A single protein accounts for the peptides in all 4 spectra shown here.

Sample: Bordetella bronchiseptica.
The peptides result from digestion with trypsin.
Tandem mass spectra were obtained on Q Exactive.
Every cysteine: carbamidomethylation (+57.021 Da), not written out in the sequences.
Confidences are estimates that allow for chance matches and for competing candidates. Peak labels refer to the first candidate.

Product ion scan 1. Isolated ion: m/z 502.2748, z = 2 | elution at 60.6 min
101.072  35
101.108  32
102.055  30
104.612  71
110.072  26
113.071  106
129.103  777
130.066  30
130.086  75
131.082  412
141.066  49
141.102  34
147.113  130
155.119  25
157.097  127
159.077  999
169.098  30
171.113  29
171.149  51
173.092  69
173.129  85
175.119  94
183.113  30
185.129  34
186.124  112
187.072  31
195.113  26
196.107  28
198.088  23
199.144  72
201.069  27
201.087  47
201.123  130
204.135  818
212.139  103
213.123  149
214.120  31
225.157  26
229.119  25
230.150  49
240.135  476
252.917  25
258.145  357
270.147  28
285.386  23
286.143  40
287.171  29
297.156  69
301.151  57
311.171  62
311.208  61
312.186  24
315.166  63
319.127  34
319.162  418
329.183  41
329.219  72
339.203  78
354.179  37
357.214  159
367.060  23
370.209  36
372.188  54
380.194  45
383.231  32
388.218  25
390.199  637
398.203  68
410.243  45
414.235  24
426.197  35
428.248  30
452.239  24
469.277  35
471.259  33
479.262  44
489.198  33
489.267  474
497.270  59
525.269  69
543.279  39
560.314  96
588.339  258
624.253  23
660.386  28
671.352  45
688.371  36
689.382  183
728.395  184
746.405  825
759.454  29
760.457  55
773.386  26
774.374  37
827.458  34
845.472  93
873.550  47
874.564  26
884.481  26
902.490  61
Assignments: b2 = 159.08 | y8 = 746.41 | y2 = 204.14 | y1-H2O = 129.10 | y4 = 390.20 | b3-H2O = 240.14 | y5 = 489.27 | y3 = 319.16 | a2 = 131.08 | b3 = 258.15 | y6 = 588.34 | y8-H2O = 728.40 | y7 = 689.38 | VGTV internal = 357.21 | y1 = 147.11 | TV internal = 201.12 | GV internal = 157.10 | y2-H2O = 186.12 | y9 = 845.47 | TV-CO internal = 173.13 | y1-NH3 = 130.09 | VV internal = 199.14 | b4-H2O = 297.16 | b5-H2O = 398.20 | b4 = 315.17 | y10 = 902.49 | b6-H2O = 497.27 | y3-H2O = 301.15 | y4-H2O = 372.19 | VV-CO internal = 171.15 | b2-H2O = 141.07 | a3 = 230.15 | y9-H2O = 827.46 | y5-H2O = 471.26 | immonium K = 101.11 | AD internal = 187.07 | GVG internal = 214.12 | TV-H2O internal = 183.11 | a4 = 287.17 | VA internal = 171.11 | y10-H2O = 884.48 | y9-H2O++ = 414.24
Proposed sequence: TGVGTVVADGK 0.99

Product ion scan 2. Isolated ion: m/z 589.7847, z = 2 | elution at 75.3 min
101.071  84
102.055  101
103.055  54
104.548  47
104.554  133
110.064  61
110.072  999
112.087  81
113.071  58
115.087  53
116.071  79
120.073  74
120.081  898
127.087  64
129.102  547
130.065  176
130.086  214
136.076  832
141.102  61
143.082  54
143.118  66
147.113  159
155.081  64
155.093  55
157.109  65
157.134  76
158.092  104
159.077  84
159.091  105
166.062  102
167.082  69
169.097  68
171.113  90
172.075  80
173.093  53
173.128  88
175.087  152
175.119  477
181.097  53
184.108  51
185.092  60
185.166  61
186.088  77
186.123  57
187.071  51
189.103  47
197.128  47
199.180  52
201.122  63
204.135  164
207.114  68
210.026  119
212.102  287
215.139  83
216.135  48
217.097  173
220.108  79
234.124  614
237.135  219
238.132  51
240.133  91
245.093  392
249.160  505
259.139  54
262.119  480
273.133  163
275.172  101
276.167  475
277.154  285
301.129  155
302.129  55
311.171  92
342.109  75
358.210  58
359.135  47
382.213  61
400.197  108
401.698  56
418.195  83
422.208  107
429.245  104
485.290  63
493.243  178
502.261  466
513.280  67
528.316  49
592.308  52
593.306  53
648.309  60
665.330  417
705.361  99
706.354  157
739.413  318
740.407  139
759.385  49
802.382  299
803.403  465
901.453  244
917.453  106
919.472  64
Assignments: immonium F = 120.08 | a2 = 234.12 | y1-H2O = 129.10 | b2 = 262.12 | y8 = 803.40 | b2-NH3 = 245.09 | y8-CH4SO = 739.41 | y1-NH3 = 130.09 | y5 = 493.24 | y2 = 204.14 | y1 = 147.11 | y7 = 706.35 | y4 = 422.21 | y9 = 917.45 | y5-CH4SO = 429.25 | y3 = 275.17 | PNV internal = 311.17 | y4-CH4SO = 358.21 | y2-H2O = 186.12 | y6 = 592.31 | y6-CH4SO = 528.32 | b3-NH3 = 359.14
Proposed sequence: NFNPNVAM[+15.9949]AGK 0.99
Probably mixed in: YIVHYPETR/2 at m/z 589.31, with y1 = 175.12 | y2 = 276.17 | b2 = 277.15 | y4 = 502.26 | b4 = 513.28 | y5 = 665.33 | y6 = 802.38 | y7 = 901.45

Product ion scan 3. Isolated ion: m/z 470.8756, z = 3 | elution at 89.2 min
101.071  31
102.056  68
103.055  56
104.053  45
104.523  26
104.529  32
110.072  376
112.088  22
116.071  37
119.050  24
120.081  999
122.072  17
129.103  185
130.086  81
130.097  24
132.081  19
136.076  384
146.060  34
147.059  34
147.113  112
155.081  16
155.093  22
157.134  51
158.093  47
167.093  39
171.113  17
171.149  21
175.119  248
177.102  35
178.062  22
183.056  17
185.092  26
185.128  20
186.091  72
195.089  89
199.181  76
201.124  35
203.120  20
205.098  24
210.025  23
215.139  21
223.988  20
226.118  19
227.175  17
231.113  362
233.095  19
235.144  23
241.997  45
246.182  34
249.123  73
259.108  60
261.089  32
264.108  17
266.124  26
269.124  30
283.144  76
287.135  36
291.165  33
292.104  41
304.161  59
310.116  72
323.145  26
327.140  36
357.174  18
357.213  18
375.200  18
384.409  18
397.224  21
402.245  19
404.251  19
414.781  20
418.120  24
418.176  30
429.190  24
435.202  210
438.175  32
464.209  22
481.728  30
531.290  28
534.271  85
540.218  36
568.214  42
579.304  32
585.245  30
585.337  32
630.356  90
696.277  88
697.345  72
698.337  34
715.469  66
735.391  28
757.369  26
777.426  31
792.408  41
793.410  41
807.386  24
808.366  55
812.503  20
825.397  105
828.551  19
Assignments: immonium F = 120.08 | immonium Y = 136.08 | immonium H = 110.07 | y1 = 175.12 | y3 = 435.20 | y6 = 825.40 | GH internal = 195.09 | b6-H2O = 696.28 | y4 = 534.27 | a2 = 249.12 | y5 = 697.35 | DGH internal = 310.12 | a1 = 102.06 | b2-H2O = 259.11 | y2 = 304.16 | y6-NH3 = 808.37 | y1-NH3 = 158.09 | immonium M = 104.05 | b5-H2O = 568.21 | GH-CO internal = 167.09 | y2-NH3 = 287.14 | DGHQ internal = 438.18 | ME internal = 261.09 | immonium Q = 101.07 | y3-NH3 = 418.18 | y7++ = 481.73 | GHQ internal = 323.15 | HQ internal = 266.12 | HQY internal = 429.19 | y6-H2O = 807.39 | immonium R-NH3 = 112.09 | ME-CO internal = 233.10
Proposed sequence: EFDGHQYVMER 0.99

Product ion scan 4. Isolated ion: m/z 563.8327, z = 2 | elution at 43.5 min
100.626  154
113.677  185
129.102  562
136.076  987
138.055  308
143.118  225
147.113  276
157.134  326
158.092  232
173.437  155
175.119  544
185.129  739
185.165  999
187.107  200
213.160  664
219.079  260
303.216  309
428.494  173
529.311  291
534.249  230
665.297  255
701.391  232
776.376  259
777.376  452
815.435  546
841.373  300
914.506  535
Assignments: a2 = 185.17 | b2 = 213.16 | y7 = 815.44 | y1 = 175.12 | y8 = 914.51 | y2 = 303.22 | y4 = 529.31 | y1-NH3 = 158.09 | y6 = 701.39
Proposed sequence: IVVNATPEKR 0.99

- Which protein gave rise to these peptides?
  3-oxoacid CoA-transferase, A subunit (L490_3491, A0ABR4RJ28).

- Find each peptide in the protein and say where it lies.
  TGVGTVVADGK (122-132), EFDGHQYVMER (136-146), NFNPNVAMAGK (174-184), IVVNATPEKR (214-223).

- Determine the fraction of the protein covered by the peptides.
  43 of 232 amino acid residues (19%).